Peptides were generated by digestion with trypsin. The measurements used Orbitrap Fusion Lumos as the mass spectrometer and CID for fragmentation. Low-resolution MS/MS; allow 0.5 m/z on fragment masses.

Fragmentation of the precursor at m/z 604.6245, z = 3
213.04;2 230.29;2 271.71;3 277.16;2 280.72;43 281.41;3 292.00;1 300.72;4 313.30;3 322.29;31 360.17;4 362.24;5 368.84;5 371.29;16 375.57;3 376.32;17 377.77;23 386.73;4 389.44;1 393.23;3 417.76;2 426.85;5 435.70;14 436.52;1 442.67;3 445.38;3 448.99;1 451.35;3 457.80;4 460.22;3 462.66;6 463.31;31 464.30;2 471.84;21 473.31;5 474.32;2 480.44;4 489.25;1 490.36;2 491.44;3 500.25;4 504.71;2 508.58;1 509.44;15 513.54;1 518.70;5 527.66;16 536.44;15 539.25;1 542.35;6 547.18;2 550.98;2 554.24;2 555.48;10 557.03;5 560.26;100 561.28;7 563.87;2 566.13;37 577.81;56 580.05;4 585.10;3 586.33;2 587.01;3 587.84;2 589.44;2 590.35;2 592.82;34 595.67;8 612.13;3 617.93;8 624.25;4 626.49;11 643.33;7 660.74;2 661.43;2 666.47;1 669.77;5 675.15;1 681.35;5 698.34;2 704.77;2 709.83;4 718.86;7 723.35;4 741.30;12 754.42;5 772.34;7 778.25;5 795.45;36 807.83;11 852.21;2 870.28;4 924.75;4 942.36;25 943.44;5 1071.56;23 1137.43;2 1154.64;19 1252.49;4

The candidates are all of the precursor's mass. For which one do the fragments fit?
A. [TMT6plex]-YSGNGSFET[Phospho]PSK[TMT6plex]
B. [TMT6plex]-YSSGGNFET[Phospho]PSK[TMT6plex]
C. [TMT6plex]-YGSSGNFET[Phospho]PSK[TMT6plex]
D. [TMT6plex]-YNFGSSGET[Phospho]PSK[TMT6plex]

Option B: [TMT6plex]-YSSGGNFET[Phospho]PSK[TMT6plex].

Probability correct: 0.99
Annotation: 280.72 = y3++; 322.29 = y4-H3PO4++; 371.29 = y4++; 376.32 = y1; 386.73 = y5-H3PO4++; 393.23 = b1; 435.70 = y5++; 445.38 = y2-H2O; 460.22 = y6-H3PO4++; 463.31 = y2; 464.30 = y2 13C; 471.84 = b7++; 480.44 = b2; 509.44 = y6++; 527.66 = b8-H2O++ or b8-NH3++; 536.44 = b8++; 542.35 = y3-H2O; 560.26 = y3; 561.28 = y3 13C; 566.13 = y7++; 577.81 = b9-H3PO4++; 624.25 = b4; 626.49 = b10-H3PO4++; 643.33 = y4-H3PO4; 681.35 = b5; 723.35 = y4-H2O; 741.30 = y4; 772.34 = y5-H3PO4; 795.45 = b6; 870.28 = y5; 942.36 = b7; 943.44 = b7 13C; 1071.56 = b8; 1154.64 = b9-H3PO4; 1252.49 = b9